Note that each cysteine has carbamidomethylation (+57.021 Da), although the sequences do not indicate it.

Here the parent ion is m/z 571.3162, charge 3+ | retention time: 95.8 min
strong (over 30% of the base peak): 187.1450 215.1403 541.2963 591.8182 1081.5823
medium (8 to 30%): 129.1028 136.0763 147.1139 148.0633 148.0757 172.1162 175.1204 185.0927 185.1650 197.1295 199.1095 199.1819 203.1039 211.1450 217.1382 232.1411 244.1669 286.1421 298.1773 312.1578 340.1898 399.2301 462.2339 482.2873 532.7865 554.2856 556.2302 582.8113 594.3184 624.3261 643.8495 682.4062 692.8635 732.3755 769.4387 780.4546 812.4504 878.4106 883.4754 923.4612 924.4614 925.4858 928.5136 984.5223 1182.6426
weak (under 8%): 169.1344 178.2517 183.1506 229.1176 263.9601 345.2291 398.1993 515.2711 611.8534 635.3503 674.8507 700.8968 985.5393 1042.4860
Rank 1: TLITTTPTNSSLHIGR - confident
Modified residues: none
Chemical formula: C73H126N22O25
Mass error: +0.2 ppm
Backbone bonds with an ion: 12 of 15
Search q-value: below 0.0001
From protein: Kettin homolog (ketn-1, V6CLP5)
Precursor neutral mass: 1710.927 Da
Order taken from the database: T1-L2, S11-L12
Ions assigned:
175.1204 → y1
185.0927 → TT-H2O internal
187.1450 → a2
197.1295 → b2-H2O
199.1095 → TP internal
203.1039 → TT internal
215.1403 → b2
232.1411 → y2
345.2291 → y3
482.2873 → y4
532.7865 → y10-NH3 2+
541.2963 → y10 2+
582.8113 → y11-H2O 2+
591.8182 → y11 2+
682.4062 → y6
692.8635 → y13 2+
769.4387 → y7
883.4754 → y8
984.5223 → y9
1081.5823 → y10
1182.6426 → y11

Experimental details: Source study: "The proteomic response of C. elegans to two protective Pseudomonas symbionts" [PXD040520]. The biological material was derived from Caenorhabditis elegans. Experimental condition: material: whole body; genotype: wild type; treatment: Pseudomonas lurida MYb11; time: 12 h post L4 (young adult); medium: peptone-free medium plates. Proteins were subjected to digestion with trypsin. Run on Orbitrap Fusion Lumos, fragmented with HCD.